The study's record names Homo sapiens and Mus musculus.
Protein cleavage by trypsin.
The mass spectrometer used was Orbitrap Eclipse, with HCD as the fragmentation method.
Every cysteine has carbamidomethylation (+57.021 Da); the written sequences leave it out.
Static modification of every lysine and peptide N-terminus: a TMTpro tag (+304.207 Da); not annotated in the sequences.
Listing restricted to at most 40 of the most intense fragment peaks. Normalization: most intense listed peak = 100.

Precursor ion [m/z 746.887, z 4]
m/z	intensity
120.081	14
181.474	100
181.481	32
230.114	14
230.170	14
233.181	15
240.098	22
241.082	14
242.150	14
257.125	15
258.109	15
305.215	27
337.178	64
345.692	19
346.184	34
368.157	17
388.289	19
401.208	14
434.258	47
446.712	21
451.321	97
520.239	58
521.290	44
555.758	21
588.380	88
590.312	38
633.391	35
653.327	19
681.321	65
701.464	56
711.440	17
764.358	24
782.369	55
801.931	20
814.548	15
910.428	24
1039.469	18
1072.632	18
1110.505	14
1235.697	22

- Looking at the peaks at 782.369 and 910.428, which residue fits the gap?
  Between the peaks lies a gap of 128.059, matching glutamine (Q), for which the residue mass is 128.059.

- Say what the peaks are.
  {"y1 +K": 451.321, "y2 +H": 588.380, "y3 +L": 701.464, "y4 +I": 814.548, "y6 +EE": 1072.632, "y7 +Y": 1235.697, "b1 +E": 434.258, "b2 +S": 521.290, "b3 +C": 681.321, "b4 +T": 782.369, "b5 +Q": 910.428, "b6 +E": 1039.469, "b7 +A": 1110.505, "y10-17^2": 801.931, "b4-18": 764.358, "a3": 653.327, "internal TQ": 230.114, "internal QE-18": 240.098, "internal LQ": 242.150, "internal QQ": 257.125, "internal QE": 258.109, "whole tag": 305.215}

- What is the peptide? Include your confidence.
  ESCTQEAAALQQQYEEILHK, near certain, 99%

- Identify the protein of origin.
  Nesprin-1 (Syne1, Q6ZWR6, Mus musculus), residues 1621 to 1640.